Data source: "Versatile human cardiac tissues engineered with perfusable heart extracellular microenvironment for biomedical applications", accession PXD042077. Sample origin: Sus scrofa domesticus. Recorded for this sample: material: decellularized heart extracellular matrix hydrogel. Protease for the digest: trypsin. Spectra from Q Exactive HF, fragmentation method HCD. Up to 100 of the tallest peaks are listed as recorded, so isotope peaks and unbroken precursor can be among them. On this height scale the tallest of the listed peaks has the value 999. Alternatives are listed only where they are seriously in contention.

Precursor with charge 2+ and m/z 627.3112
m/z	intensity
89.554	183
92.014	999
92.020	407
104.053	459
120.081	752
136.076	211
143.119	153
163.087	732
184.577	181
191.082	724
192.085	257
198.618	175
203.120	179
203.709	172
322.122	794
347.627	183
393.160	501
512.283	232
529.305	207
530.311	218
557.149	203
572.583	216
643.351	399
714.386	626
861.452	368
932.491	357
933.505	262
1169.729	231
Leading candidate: (carb)-FMAFANPLSGR (prob. 90%)
PTMs: carbamylation on the N-terminus; Formula: C56H84N16O15S; Calculated mass: 1252.6023 Da; Precursor error: +4.4 ppm; Explained intensity: 62%; Precursor neutral mass: 1252.608 Da; Residues whose order the peaks leave open: P7-R11
Explained peaks:
104.053: imm(M)
120.081: imm(F)
163.087: a1
191.082: b1
192.085: b1 13C
322.122: b2
393.160: b3
512.283: y5-NH3
529.305: y5
643.351: y6
714.386: y7
861.452: y8
932.491: y9